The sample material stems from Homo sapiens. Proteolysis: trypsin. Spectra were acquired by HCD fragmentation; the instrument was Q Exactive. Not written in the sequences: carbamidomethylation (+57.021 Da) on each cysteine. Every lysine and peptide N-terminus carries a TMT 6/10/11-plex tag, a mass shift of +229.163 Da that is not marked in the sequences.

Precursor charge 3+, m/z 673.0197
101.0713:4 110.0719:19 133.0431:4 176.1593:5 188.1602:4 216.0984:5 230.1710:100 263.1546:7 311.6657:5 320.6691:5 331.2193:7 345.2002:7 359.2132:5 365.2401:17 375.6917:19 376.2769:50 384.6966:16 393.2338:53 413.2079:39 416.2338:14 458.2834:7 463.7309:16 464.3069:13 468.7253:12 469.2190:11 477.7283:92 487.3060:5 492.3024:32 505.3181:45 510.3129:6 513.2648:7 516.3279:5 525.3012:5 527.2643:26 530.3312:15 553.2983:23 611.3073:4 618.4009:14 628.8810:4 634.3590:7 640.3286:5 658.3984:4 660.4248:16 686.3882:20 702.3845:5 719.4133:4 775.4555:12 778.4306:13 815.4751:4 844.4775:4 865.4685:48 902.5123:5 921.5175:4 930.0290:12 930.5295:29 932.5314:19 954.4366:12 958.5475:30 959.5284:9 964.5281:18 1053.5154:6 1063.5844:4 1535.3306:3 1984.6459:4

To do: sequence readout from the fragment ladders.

A neutral mass of 2016.037 Da follows from the precursor at m/z 673.0197 with charge 3+.

The y ions, taken from the C-terminus, build up from water plus a proton (19.018):
y1 376.2769: +357.2591 = K(+229.16)
y2 505.3181: +129.0412 = E
y3 618.4009: +113.0828 = L/I
y4 778.4306: +160.0297 = C(+57.02)
y5 865.4685: +87.0379 = S
y6 964.5281: +99.0596 = V
y7 1063.5844: +99.0563 = V
How far from the last y ion to MH+? 953.46 = an open gap

b-ion ladder, read starting at the N-terminus, from a single proton (1.007):
b1 345.2002: +344.1929 = D with the terminal +229.16
b2 416.2338: +71.0336 = A
b3 553.2983: +137.0645 = H
b4 640.3286: +87.0303 = S
b ion 954.4366: +314.1080 = an open gap
b ion 1053.5154: +99.0788 = V

Sequence with mass gaps: DAHS[gap 314.1080]VVSCLEK. I and L are not distinguished.

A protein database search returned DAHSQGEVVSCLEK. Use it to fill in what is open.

- QGE: calculated 314.123, observed 314.1080
Whole peptide: calculated 2016.035 Da, measured 2016.037.

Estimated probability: 0.99
Labelled peaks:
376.2769,y1
505.3181,y2
618.4009,y3
778.4306,y4
865.4685,y5
964.5281,y6
1063.5844,y7
345.2002,b1
416.2338,b2
553.2983,b3
640.3286,b4
320.6691,b4 2+
384.6966,b5 2+
413.2079,b6 2+
954.4366,b7
477.7283,b7 2+
1053.5154,b8
527.2643,b8 2+
487.3060,y2-H2O
311.6657,b4-H2O 2+
375.6917,b5-H2O 2+
468.7253,b7-H2O 2+
469.2190,b7-NH3 2+
611.3073,b10-H2O 2+
525.3012,a3
216.0984,int(SQ)
101.0713,imm Q
110.0719,imm H
133.0431,imm C(cam)
230.1710,cleaved tag